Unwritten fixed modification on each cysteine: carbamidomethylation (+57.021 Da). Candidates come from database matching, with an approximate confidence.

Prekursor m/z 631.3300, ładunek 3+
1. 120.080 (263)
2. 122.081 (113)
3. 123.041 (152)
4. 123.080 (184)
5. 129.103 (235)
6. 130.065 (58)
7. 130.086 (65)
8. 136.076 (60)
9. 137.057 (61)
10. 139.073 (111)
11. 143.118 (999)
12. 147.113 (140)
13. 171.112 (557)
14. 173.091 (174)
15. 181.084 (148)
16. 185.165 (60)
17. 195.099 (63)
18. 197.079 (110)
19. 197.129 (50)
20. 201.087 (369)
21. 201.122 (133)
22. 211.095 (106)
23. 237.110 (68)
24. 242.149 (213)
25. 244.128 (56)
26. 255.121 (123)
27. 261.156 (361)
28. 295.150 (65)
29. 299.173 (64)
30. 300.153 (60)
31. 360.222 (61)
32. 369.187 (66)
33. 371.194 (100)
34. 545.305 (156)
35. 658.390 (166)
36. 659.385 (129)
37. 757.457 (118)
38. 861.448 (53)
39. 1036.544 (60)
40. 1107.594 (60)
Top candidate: GLAEVSDIAEQVLNAVNK with a sodium ion in place of a proton (+21.982 Da); the site is not settled, 90%
From protein: Retinoid-inducible serine carboxypeptidase (Scpep1, Q920A6); Location: 226-243; Organism: Rattus norvegicus; Observed mass: 1890.968 Da
Annotated peaks: a2 at 143.118, b2 at 171.112, int AE at 201.087, y2 at 261.156, y1-H2O at 129.103, b3 at 242.149, int AE-CO at 173.091, y6 at 658.390, y5 at 545.305, y1 at 147.113, y7 at 757.457, b4 at 371.194, y1-NH3 at 130.086, int LNA at 299.173, y3 at 360.222, y10 at 1107.594, y9 at 1036.544, y2-NH3 at 244.128, y16++ at 861.448

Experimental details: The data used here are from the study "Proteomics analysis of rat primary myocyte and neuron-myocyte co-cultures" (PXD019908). The sample is from Rattus norvegicus. Digest: trypsin. MS instrument: Q Exactive.